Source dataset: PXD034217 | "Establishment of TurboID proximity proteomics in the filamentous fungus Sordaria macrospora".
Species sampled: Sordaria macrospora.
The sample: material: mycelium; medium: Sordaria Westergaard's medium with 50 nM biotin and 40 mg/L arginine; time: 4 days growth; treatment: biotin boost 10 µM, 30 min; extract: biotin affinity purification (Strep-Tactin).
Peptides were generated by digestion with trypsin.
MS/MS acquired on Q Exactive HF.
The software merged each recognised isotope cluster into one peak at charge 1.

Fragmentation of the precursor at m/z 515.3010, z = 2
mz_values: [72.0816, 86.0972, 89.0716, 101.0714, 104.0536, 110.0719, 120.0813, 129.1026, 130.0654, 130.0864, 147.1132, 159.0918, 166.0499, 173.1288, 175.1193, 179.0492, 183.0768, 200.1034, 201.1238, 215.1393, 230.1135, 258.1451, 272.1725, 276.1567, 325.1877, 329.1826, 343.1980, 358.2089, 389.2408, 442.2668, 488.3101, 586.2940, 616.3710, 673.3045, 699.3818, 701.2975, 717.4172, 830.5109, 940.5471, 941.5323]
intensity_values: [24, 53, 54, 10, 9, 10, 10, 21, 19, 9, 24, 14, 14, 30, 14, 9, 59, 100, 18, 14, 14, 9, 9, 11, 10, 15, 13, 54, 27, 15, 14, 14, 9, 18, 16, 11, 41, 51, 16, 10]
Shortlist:
* AQLTQVLEK	very strong
Elemental formula: C45H80N12O15 | Monoisotopic mass: 1028.5866 Da | Precursor error: +0.8 ppm | Explained intensity: 58% | Bond coverage: 7 of 8 | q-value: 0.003 | Observed mass: 1028.587 Da | Peptide ends: one end was not made by the enzyme | Order not shown by the fragments: A1-Q2
Peak labels: y1+ at 147.1132; y2+ at 276.1567; y3+ at 389.2408; y4+ at 488.3101; y5+ at 616.3710; y6+ at 717.4172; b2+ at 200.1034; y1-H2O+ at 129.1026; y1-NH3+ at 130.0864; y2-H2O+ at 258.1451; y8-H2O+ at 940.5471; y8-NH3+ at 941.5323; b2-NH3+ at 183.0768; LT internal at 215.1393; TQ internal at 230.1135; QLT-H2O internal at 325.1877; TQV internal at 329.1826; QLT internal at 343.1980; LTQV internal at 442.2668; immonium V at 72.0816; immonium L/I at 86.0972; immonium Q at 101.0714